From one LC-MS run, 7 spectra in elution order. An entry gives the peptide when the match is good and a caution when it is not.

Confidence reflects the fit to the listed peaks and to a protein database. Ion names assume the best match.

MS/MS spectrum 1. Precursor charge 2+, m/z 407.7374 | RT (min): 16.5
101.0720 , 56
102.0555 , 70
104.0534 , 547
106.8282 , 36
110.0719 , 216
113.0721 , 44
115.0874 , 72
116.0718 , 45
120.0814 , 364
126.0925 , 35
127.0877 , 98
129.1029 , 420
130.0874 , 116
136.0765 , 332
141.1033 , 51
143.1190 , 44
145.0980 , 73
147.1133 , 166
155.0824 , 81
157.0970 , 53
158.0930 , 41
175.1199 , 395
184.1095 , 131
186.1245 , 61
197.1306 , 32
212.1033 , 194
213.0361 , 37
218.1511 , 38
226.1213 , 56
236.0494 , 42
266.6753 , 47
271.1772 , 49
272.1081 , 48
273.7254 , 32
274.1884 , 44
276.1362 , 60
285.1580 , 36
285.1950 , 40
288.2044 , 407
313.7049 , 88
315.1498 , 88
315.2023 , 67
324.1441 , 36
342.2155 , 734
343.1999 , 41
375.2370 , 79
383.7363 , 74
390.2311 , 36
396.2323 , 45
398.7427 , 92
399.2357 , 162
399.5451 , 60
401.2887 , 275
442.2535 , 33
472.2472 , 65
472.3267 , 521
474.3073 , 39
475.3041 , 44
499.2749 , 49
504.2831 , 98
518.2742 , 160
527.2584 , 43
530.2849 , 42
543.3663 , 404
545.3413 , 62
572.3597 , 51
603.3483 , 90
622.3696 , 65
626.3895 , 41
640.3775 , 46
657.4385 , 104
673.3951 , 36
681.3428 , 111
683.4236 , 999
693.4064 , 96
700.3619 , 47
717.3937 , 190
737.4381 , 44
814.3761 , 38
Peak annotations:
imm(M)	104.0534
int T(-h2o)A-CO	127.0877
int T(-h2o)A	155.0824
y1-NH3	158.0930
y1	175.1199
int GT(-h2o)A	212.1033
int T(-h2o)AA	226.1213
y2-NH3	271.1772
b3	272.1081
y2	288.2044
y6++	313.7049
y7++	342.2155
y3	401.2887
y4	472.3267
y5	543.3663
y7	683.4236
Candidates: {"MGT(-h2o)AALLR": "highly likely, 90%"}
Theoretical neutral mass: 813.4531 Da
Share of listed intensity explained: 49%
From protein: Amidohydrolase (DEACI_0623, A0A8S0WMQ7)
Protein positions: 176-183
Species: Acididesulfobacillus acetoxydans

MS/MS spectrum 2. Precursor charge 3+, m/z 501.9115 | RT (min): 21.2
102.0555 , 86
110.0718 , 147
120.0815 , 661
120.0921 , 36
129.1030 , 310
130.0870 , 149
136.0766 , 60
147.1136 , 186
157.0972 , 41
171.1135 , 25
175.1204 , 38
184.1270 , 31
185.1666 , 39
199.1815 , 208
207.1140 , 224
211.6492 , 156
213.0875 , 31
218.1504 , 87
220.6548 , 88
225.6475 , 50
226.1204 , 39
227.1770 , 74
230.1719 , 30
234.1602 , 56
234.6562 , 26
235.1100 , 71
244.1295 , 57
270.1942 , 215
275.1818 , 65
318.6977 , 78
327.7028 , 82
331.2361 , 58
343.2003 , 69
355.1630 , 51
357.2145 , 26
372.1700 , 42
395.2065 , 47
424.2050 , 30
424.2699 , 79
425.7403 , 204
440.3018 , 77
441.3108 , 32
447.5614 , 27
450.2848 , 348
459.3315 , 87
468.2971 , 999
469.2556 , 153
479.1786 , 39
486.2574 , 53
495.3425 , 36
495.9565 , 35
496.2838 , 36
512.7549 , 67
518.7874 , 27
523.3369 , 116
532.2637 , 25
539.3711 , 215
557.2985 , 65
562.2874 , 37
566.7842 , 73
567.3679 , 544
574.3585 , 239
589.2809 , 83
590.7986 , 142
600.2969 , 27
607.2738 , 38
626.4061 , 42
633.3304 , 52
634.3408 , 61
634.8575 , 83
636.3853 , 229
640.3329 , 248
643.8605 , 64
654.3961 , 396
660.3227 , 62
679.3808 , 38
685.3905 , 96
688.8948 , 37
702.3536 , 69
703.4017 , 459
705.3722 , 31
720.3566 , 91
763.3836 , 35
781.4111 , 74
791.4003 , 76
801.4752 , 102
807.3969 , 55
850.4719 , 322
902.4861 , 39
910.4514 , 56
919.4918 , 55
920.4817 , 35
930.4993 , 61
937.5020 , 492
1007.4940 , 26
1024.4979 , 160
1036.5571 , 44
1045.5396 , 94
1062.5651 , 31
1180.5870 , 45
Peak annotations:
imm(H)	110.0718
imm(F)	120.0815
imm(Y)	136.0766
y1	175.1204
a2	207.1140
b2	235.1100
b3	372.1700
y3	395.2065
y12+++	447.5614
y4	532.2637
y10++	566.7842
y6	660.3227
y7	807.3969
y8	920.4817
Candidates: {"YAHPDLFAGHYGR": "highly likely, 90%"}
Theoretical neutral mass: 1502.7055 Da
Share of listed intensity explained: 14%
From protein: Metallo-beta-lactamase super protein (DEACI_0683, A0A8S0WLJ8)
Protein positions: 89-101
Species: Acididesulfobacillus acetoxydans

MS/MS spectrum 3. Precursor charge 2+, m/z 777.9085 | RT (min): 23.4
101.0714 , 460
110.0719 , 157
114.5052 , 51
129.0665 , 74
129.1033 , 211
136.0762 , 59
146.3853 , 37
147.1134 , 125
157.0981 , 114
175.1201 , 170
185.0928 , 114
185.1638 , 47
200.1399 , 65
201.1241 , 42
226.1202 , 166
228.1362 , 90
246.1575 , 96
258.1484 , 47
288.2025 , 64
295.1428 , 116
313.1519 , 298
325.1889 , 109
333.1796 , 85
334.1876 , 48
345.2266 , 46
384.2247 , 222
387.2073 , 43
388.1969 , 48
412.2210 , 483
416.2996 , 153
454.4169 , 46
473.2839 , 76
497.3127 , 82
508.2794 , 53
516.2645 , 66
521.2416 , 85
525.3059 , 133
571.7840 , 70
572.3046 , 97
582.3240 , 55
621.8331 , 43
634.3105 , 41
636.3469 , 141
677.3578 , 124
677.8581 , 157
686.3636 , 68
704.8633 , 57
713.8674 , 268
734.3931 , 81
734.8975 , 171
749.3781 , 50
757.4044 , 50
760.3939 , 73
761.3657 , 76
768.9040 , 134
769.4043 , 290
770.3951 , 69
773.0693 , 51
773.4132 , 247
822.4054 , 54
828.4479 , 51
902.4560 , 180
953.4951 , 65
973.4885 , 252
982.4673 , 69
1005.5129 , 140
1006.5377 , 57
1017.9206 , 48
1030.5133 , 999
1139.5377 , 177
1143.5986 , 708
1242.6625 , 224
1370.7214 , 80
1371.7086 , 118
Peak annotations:
imm(Q)	101.0714
imm(H)	110.0719
int GA	129.0665
imm(Y)	136.0762
a2	157.0981
y1	175.1201
b2	185.0928
int QV-CO	200.1399
int PQ	226.1202
int QV	228.1362
y2	246.1575
b3-H2O	295.1428
b3	313.1519
int PQV	325.1889
y3	345.2266
a4	384.2247
b4	412.2210
y4	473.2839
a5	497.3127
b5-NH3	508.2794
b5	525.3059
y10++	572.3046
b6	582.3240
y11++	621.8331
y5	636.3469
y12-NH3++	677.3578
y12-NH3++ 13C	677.8581
y13++	734.3931
parent-H2O++	768.9040
parent-NH3++	769.4043
y6	773.4132
y7	902.4560
y8	973.4885
y9	1030.5133
y10	1143.5986
y11	1242.6625
y12	1370.7214
Candidates: {"SPQVLGAEHYQVAR": "almost certain, 99%"}
Theoretical neutral mass: 1553.7950 Da
Share of listed intensity explained: 70%
From protein: ATP synthase subunit beta (atpD, A0A8S0XAE2)
Protein positions: 349-362
Species: Acididesulfobacillus acetoxydans

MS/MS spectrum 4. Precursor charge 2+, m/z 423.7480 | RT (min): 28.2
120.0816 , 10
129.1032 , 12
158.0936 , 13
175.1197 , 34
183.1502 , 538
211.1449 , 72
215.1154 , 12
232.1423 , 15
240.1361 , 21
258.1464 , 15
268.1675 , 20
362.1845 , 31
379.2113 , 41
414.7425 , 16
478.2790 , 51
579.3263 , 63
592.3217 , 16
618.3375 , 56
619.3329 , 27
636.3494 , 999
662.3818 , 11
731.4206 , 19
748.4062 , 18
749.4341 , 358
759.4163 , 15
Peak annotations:
imm(F)	120.0816
y1-NH3	158.0936
y1	175.1197
a2	183.1502
b2	211.1449
y2-NH3	215.1154
y2	232.1423
int GTV-H2O	240.1361
int GTV	258.1464
b3	268.1675
y3-NH3	362.1845
y3	379.2113
parent-H2O++	414.7425
y4	478.2790
y5	579.3263
y6-H2O	618.3375
y6	636.3494
y7-H2O	731.4206
y7	749.4341
Candidates: {"PIGTVFGR": "almost certain, 99%"}
Theoretical neutral mass: 845.4759 Da
Share of listed intensity explained: 96%
From protein: Chemotaxis protein CheA (DEACI_0275, A0A8S0VYF8)
Protein positions: 415-422
Species: Acididesulfobacillus acetoxydans

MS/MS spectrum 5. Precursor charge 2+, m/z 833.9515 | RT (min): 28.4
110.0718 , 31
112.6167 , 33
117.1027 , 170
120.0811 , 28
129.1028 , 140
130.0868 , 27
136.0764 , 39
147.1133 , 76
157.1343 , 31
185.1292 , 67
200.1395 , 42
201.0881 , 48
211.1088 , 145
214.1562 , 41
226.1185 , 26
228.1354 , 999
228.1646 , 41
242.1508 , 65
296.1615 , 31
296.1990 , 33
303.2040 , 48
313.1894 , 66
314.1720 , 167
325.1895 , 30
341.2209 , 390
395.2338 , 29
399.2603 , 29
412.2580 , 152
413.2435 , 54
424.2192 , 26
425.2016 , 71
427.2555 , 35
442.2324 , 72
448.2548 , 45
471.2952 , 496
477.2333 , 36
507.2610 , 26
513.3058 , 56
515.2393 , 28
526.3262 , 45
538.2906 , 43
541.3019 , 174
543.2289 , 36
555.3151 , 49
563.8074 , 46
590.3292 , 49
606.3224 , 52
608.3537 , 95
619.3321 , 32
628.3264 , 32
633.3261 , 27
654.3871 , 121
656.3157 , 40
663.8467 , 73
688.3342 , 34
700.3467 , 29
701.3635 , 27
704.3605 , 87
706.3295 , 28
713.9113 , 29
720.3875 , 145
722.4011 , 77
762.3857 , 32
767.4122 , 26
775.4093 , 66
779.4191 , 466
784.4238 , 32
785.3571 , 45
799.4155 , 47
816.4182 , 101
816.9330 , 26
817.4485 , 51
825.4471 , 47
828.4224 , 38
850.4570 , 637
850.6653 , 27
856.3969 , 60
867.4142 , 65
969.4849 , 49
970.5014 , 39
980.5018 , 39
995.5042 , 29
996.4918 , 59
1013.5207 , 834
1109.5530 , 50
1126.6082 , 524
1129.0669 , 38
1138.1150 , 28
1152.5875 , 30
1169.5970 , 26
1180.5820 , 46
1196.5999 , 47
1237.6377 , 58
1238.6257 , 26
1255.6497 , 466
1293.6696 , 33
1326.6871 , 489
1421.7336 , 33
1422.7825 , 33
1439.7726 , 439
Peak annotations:
imm(H)	110.0718
y1-H2O	129.1028
y1-NH3	130.0868
imm(Y)	136.0764
y1	147.1133
int LA-CO	157.1343
int LA	185.1292
a2	200.1395
int AE	201.0881
b2-NH3	211.1088
int QL-CO	214.1562
int PAG	226.1185
b2	228.1354
int QL	242.1508
int LAE-H2O	296.1615
y3	303.2040
int QLA	313.1894
int LAE	314.1720
int PAGV	325.1895
b3	341.2209
b4-NH3	395.2338
b4	412.2580
int LAEL	427.2555
int QLAE	442.2324
y5	471.2952
int AELY	477.2333
y10++	507.2610
a5	513.3058
b5	541.3019
y11++	563.8074
y6	608.3537
y12++	628.3264
b6	654.3871
y13++	663.8467
y14++	720.3875
y7	722.4011
y8-NH3	762.3857
y15-H2O++	775.4093
y8	779.4191
y15++	784.4238
b7	817.4485
parent-NH3++	825.4471
y9	850.4570
y10-NH3	996.4918
y10	1013.5207
y11	1126.6082
b11	1196.5999
y12-H2O	1237.6377
y12-NH3	1238.6257
y12	1255.6497
b12	1293.6696
y13	1326.6871
b14	1421.7336
y14	1439.7726
Candidates: {"VQLAELYAGNHPAGVK": "almost certain, 99%"}
Theoretical neutral mass: 1665.8839 Da
Share of listed intensity explained: 81%
From protein: Dimethyl sulfoxide reductase DmsA (DEACI_1722, A0A8S0WHC7)
Protein positions: 406-421
Species: Acididesulfobacillus acetoxydans

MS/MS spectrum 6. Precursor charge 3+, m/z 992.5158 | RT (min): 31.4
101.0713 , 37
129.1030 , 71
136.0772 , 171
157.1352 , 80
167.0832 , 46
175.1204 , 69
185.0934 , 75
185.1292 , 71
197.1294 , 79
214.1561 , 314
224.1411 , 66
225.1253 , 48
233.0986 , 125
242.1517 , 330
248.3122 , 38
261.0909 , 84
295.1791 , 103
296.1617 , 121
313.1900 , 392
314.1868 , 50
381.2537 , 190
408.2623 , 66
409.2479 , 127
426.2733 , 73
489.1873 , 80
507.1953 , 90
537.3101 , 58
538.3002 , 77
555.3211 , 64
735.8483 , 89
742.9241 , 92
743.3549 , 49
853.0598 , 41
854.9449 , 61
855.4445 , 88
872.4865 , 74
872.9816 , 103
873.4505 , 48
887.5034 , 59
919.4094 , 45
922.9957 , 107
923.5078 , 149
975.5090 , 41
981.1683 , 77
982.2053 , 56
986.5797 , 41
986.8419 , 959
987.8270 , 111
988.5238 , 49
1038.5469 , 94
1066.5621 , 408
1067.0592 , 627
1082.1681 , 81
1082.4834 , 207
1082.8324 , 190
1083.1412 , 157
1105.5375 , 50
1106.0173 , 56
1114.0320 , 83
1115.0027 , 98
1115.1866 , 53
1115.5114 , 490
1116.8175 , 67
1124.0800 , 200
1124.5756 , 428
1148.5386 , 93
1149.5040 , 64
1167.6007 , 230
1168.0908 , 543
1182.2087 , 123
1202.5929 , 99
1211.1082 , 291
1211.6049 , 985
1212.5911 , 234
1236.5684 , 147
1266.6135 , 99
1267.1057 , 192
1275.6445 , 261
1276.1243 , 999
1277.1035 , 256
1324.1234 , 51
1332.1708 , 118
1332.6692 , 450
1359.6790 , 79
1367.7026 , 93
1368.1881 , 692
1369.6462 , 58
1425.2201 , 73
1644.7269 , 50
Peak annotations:
a1	101.0713
y1	175.1204
a2	214.1561
b2-H2O	224.1411
b2-NH3	225.1253
b2	242.1517
b3-H2O	295.1791
b3-NH3	296.1617
b3	313.1900
b4-H2O	408.2623
b4-NH3	409.2479
b4	426.2733
b5-H2O	537.3101
b5-NH3	538.3002
b5	555.3211
y12++	742.9241
y15++	872.4865
y15++ 13C	872.9816
y7	887.5034
y16++	922.9957
y8	986.5797
parent-NH3+++	986.8419
y19++	1066.5621
y19++ 13C	1067.0592
y20++	1124.0800
y20++ 13C	1124.5756
y21++	1167.6007
y22-NH3++	1202.5929
y22++	1211.1082
y23-H2O++	1266.6135
y23-NH3++	1267.1057
y23++	1275.6445
y24++	1332.1708
y25++	1367.7026
Candidates: {"QLAIESSN(deam)GTETGSDRTQIVTELQQLR": "about even, 45%", "QLAIESSNGTETGSDRTQ(deam)IVTELQQLR": "less likely, 20%"}

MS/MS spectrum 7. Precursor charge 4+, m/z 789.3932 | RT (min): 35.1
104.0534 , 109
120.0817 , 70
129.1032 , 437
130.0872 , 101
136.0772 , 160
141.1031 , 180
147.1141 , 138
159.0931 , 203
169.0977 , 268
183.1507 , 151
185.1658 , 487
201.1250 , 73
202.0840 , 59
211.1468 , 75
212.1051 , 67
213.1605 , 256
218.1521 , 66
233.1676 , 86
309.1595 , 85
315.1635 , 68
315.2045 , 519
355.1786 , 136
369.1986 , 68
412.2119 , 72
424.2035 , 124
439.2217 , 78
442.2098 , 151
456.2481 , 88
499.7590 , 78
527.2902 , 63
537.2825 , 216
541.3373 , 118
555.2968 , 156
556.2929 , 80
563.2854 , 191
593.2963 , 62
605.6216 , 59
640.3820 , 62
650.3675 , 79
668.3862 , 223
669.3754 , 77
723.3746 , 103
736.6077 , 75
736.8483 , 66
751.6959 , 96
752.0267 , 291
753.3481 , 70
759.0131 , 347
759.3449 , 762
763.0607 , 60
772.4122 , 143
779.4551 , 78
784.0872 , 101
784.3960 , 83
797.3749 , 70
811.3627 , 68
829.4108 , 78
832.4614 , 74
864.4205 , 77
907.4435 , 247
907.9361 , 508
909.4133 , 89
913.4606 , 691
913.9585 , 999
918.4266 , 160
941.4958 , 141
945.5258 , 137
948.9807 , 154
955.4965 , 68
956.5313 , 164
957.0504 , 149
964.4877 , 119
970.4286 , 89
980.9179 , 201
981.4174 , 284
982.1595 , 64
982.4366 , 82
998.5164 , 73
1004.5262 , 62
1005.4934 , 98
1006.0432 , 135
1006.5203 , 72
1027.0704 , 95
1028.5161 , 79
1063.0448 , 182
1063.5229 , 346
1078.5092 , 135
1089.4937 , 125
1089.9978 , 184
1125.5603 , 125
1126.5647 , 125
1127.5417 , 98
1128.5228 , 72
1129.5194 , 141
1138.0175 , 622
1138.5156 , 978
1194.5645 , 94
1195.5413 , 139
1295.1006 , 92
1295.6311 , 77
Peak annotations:
imm(M)	104.0534
y1-H2O	129.1032
y1-NH3	130.0872
imm(Y)	136.0772
y1	147.1141
imm(W)	159.0931
a2	185.1658
y2-NH3	201.1250
b2	213.1605
y2	218.1521
int PPN	309.1595
y3	315.2045
int PAW	355.1786
int PAWS	442.2098
int PAWSI	555.2968
y10++	563.2854
y5	593.2963
int PAWSIL	668.3862
y20+++	759.0131
y20+++ 13C	759.3449
y16-H2O++	909.4133
y16++	918.4266
y9	1028.5161
y19++	1089.4937
y19++ 13C	1089.9978
y10	1125.5603
y10 13C	1126.5647
y20-NH3++	1129.5194
y20++	1138.0175
y20++ 13C	1138.5156
y21++	1194.5645
Candidates: {"IVPAWSILPPNMPGYQENPSGYKYDPAK and a sodium ion in place of a proton (+21.982 Da), position not fixed by the fragments": "about even, 40%"}

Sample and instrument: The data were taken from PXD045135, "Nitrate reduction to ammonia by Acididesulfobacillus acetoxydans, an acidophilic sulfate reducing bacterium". Biological source: Acididesulfobacillus acetoxydans. The sample: strain: DSM 29876; material: cells; medium: anoxic basal medium with glycerol and yeast extract; time: mid-exponential phase; treatment: nitrate as electron acceptor (20 mM nitrate). Digestion enzyme: trypsin. MS2 spectra: HCD, acquired on Orbitrap Exploris 480.